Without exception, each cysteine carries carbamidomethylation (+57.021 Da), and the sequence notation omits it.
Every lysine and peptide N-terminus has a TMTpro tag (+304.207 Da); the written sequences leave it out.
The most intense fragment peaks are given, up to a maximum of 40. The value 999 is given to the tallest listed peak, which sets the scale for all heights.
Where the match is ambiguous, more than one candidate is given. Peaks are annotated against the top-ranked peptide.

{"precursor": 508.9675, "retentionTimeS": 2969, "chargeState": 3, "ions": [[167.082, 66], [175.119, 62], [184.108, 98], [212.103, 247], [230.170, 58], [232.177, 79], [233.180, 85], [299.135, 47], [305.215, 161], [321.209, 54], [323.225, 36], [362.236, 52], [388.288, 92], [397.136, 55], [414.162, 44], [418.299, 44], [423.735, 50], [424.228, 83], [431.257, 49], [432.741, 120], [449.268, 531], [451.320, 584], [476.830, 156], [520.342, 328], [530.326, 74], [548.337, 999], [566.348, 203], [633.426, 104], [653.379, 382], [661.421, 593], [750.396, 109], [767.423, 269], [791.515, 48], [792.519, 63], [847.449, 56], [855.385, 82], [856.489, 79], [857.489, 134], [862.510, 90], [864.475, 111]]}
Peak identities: [(548.337, "b3"), (661.421, "b4"), (451.320, "y1"), (449.268, "b2"), (653.379, "y3"), (520.342, "a3"), (767.423, "y4"), (212.103, "int PN"), (566.348, "y2"), (305.215, "intact tag"), (432.741, "y5²⁺"), (864.475, "y5"), (750.396, "y4-NH3"), (633.426, "a4"), (184.108, "int PN-CO"), (424.228, "y5-NH3²⁺"), (530.326, "b3-H2O"), (847.449, "y5-NH3"), (362.236, "b1"), (423.735, "y5-H2O²⁺"), (431.257, "b2-H2O"), (299.135, "int PNS"), (414.162, "int PNSD")]
Rank 1: GSVLPNSDK
P(correct): 99%
Calculated mass: 1523.8805 Da | Mass error: +0.1 ppm | Matched intensity: 80% | Bond coverage: 8 of 8 | Protein: Sterol carrier protein 2 (Scp2, P32020) | Location: 483-491 | Stretches of unproven order: none

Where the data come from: The analysed material came from Mus musculus. Sample details: strain: 3T3-L1; material: preadipocytes; method: TMTpro labelling, no fractionation. enzyme=trypsin. Fragmentation type: HCD.